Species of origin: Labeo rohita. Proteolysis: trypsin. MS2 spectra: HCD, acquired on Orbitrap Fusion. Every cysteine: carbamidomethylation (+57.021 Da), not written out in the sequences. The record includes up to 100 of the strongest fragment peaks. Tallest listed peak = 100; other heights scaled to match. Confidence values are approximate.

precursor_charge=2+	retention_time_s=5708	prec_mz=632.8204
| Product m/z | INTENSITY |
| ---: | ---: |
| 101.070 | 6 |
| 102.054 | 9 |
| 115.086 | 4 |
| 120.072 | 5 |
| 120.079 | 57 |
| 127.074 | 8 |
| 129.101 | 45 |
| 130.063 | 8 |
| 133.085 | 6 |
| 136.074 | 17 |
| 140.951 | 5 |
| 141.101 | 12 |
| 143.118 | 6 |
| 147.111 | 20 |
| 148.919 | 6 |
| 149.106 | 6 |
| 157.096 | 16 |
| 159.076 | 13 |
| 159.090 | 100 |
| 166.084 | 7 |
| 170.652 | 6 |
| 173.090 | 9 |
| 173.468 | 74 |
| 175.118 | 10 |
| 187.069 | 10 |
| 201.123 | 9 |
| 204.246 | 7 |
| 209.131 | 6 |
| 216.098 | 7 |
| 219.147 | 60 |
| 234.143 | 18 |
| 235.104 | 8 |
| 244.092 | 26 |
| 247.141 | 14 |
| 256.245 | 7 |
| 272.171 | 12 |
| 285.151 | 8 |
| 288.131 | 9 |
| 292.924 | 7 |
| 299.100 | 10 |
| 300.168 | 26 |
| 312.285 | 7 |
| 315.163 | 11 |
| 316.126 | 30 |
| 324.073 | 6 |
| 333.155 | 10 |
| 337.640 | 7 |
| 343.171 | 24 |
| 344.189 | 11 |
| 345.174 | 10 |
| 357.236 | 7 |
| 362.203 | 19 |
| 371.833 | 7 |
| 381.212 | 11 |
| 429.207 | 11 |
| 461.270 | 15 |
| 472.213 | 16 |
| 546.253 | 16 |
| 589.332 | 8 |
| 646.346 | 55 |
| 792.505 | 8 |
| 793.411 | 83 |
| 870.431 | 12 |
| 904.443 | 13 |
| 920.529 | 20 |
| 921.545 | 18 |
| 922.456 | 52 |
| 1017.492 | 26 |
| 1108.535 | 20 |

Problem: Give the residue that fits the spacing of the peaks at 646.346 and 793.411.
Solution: The difference is 147.065, which corresponds to phenylalanine (F), residue mass 147.068.

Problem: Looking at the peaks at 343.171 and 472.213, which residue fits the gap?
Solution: The gap amounts to 129.042; the matching residue is glutamate (E) at residue mass 129.043.

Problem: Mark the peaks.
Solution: y(1) = 147.111, y(2) = 234.143, y(3) = 362.203, y(4) = 461.270, y(5) = 589.332, y(6) = 646.346, y(7) = 793.411, y(8) = 922.456, y(9) = 1108.535, b(1) = 157.096, b(2) = 343.171, b(3) = 472.213, y(3)-H2O = 344.189, y(3)-NH3 = 345.174, y(6)-NH3 2+ = 315.163, y(8)-H2O = 904.443, y(9)-NH3 2+ = 546.253, a(1) = 129.101, int(QS) = 216.098, int(GQV) = 285.151, int(WE-CO) = 288.131, int(WE) = 316.126, int(FGQ) = 333.155, Imm-Q = 101.070, Imm-E = 102.054, Imm-F = 120.079, Imm-W = 159.090

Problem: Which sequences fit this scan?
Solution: [Carbamyl]-LWEFGQVQSK
Confidence: high

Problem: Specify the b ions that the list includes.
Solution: b1, b2 and b3.

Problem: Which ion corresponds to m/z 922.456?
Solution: The signal at m/z 922.456 is annotated y(8): the last 8 residues (EFGQVQSK), charge 1+.

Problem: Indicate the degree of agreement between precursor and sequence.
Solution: Error in ppm: +1.2 (calculated m/z 632.8197).

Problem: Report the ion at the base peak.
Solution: m/z 159.090 represents Imm-W, namely the immonium ion of tryptophan.